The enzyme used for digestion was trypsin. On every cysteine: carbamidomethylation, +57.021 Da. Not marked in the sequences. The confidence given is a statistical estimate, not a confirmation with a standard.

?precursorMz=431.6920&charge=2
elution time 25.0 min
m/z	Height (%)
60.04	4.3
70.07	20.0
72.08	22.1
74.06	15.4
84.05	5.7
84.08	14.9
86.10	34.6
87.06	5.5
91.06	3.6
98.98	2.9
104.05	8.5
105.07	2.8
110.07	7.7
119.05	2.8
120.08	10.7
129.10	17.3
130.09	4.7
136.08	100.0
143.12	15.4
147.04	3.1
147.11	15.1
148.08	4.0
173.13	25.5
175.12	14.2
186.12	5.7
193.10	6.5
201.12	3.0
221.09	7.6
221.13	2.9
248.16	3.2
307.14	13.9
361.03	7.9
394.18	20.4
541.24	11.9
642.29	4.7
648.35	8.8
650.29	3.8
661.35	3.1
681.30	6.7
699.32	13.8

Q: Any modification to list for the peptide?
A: No, there is none to report.

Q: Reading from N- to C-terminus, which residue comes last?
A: K, lysine.

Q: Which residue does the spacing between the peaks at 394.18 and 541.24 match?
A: Between the peaks lies a gap of 147.06, matching phenylalanine (F), for which the residue mass is 147.07.

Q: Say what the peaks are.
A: 147.11 -> y1 +K | 307.14 -> y2 +C | 394.18 -> y3 +S | 541.24 -> y4 +F | 642.29 -> y5 +T | 699.32 -> y6 +G | 221.09 -> b2 +YG | 129.10 -> y1-18 | 130.09 -> y1-17 | 681.30 -> y6-18 | 193.10 -> a2 | 60.04 -> immonium S | 74.06 -> immonium T | 84.08 -> immonium K-17 | 120.08 -> immonium F | 136.08 -> immonium Y

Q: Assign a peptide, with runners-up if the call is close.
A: YGTFSCK (99%)